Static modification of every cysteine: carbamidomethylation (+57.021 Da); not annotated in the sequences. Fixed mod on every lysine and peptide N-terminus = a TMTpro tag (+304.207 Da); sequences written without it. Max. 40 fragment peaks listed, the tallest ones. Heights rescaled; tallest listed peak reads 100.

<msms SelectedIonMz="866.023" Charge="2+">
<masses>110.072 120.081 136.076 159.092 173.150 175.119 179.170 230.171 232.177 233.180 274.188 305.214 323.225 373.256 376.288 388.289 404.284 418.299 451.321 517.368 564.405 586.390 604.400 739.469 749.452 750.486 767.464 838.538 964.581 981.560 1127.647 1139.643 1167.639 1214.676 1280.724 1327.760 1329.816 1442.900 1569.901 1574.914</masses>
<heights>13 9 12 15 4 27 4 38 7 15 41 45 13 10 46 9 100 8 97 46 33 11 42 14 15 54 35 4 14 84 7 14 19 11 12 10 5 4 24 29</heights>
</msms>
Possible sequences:
* VLSYVDWIK - 0.99
Explained intensity: 74%
Bond coverage: 7 of 8
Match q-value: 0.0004
Organism: Homo sapiens
Assignments: Imm-Y 136.076, Imm-W 159.092, intact tag 305.214, a_1 376.288, b_1 404.284, y_1 451.321, b_2 517.368, y_2 564.405, b_3-18 586.390, b_3 604.400, a_4 739.469, b_4-18 749.452, y_3 750.486, b_4 767.464, y_5 964.581, b_6 981.560, y_6 1127.647, a_7 1139.643, b_7 1167.639, y_7 1214.676, b_8 1280.724, y_8 1327.760

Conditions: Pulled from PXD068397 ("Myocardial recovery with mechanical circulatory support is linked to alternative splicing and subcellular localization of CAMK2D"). Sample source (organism): Homo sapiens. For digestion, trypsin was used. The spectra were recorded on Q Exactive HF-X. Fragment m/z values are singly charged equivalents where a charge could be assigned, and as recorded otherwise.